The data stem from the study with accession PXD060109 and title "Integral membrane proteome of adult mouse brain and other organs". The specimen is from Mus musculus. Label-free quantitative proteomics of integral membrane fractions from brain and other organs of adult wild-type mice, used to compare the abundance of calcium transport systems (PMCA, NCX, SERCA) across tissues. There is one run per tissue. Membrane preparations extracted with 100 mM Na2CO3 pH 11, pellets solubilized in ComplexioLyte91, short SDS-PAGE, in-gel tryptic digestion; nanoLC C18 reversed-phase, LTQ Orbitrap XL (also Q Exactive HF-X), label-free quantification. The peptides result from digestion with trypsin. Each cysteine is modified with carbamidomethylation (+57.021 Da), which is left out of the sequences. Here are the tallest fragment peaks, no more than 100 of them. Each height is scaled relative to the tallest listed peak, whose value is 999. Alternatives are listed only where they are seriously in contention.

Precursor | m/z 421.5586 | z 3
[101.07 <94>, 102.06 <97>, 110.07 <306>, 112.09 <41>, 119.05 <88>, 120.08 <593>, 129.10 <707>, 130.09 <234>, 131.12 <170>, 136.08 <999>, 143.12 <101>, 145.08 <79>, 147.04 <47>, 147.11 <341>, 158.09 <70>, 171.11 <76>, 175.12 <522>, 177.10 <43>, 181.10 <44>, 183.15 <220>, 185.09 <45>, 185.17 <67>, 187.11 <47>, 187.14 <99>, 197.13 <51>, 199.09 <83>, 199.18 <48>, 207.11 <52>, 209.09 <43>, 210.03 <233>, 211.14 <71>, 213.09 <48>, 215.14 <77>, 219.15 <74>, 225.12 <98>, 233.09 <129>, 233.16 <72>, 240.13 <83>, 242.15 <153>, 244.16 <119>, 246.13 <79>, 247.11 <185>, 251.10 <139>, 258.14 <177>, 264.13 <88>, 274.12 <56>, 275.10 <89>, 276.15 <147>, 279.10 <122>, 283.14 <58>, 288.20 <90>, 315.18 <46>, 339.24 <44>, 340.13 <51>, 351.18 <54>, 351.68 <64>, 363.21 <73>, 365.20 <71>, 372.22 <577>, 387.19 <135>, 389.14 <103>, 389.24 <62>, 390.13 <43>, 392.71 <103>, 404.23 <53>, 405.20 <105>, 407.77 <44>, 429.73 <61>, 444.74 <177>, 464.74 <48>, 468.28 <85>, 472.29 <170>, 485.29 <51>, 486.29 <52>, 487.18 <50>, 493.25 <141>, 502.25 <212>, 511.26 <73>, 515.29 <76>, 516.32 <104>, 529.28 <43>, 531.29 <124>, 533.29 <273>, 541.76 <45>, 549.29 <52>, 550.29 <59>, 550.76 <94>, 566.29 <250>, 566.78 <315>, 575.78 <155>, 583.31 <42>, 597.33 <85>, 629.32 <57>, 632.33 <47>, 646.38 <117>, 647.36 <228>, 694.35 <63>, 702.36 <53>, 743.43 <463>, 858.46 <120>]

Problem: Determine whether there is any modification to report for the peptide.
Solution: No, there is none to report.

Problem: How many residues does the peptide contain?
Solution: Its length is 10 residues.

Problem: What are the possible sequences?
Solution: IQYDPIKEEK (confidence 99%)

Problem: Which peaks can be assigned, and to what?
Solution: 136.08 imm(Y) | 129.10 y1-H2O | 372.22 y6^2 | 743.43 y6 | 147.11 y1 | 566.78 y9-NH3^2 | 533.29 y4 | 566.29 y9-H2O^2 | 130.09 y1-NH3 | 258.14 y2-H2O | 242.15 b2 | 276.15 y2 | 387.19 y3-H2O | 646.38 y5 | 405.20 y3 | 225.12 b2-NH3 | 102.06 imm(E) | 101.07 imm(Q) | 597.33 internal PIKEE | 468.28 internal PIKE | 511.26 y8^2 | 363.21 y6-H2O^2 | 315.18 y5-NH3^2 | 339.24 internal PIK